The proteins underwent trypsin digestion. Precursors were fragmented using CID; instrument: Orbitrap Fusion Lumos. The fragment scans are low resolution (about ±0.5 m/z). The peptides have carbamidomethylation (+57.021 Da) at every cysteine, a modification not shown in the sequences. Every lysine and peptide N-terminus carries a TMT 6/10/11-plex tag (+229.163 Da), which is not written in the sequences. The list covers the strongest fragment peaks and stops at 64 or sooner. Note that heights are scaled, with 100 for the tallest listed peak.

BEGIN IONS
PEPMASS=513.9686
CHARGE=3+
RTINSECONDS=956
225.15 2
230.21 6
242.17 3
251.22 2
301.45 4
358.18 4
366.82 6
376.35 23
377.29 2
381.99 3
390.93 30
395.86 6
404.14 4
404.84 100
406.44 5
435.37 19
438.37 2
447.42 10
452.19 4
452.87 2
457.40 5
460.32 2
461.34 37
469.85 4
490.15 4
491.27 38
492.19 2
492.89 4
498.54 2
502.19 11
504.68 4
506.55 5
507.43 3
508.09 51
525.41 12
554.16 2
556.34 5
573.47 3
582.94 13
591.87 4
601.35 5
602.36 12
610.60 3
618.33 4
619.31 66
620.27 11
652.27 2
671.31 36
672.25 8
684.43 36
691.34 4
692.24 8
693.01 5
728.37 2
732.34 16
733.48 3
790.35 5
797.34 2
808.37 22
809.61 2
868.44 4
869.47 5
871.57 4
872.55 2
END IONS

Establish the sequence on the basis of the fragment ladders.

The precursor's neutral mass is 1538.884 Da, given m/z 513.9686 and charge 3+.

From a start of water plus a proton (19.018), the y ions read from the C-terminal end:
y1 376.35: +357.33 = K(+229.16)
y2 491.27: +114.92 = D
y3 619.31: +128.04 = Q
y4 732.34: +113.03 = L/I
y5 869.47: +137.13 = H
What remains between the final y ion and the whole peptide (MH+)? 670.42 = unidentified residues

Start at 1.007 (a proton) and follow the b series from the N-terminus:
b2 457.40: +456.39 = perhaps A + R, or L/I + N, or Q + V, after taking off the terminal +229.16 (order unknown)
b3 556.34: +98.94 = V
b4 671.31: +114.97 = D
b5 808.37: +137.06 = H

Result: <gap 456.39>VDHLQDK, incomplete where a mass is shown. L = Leu or Ile.

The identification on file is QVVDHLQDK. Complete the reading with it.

(+229.16)-QV weighs 456.290, for the gap of 456.39.
The whole peptide comes to 1538.882 Da, against 1538.884 measured.

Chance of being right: 99%
Ion assignments: b5^2 (404.84), y3 (619.31), prec-H2O^3 (508.09), y2 (491.27), b6^2 (461.34), b4 (671.31), y1 (376.35), b5 (808.37), y5^2 (435.37), y4 (732.34), b8^2 or y8-H2O^2 (582.94), y3-NH3 (602.36), b7^2 (525.41), y3+i (620.27), b4+i (672.25), y4^2 (366.82), b3 (556.34), y3-H2O (601.35), y5 (869.47), b2 (457.40), b5-H2O (790.35), y8^2 (591.87), y6^2 (492.89), y4+i (733.48), y2+i (492.19), y1+i (377.29)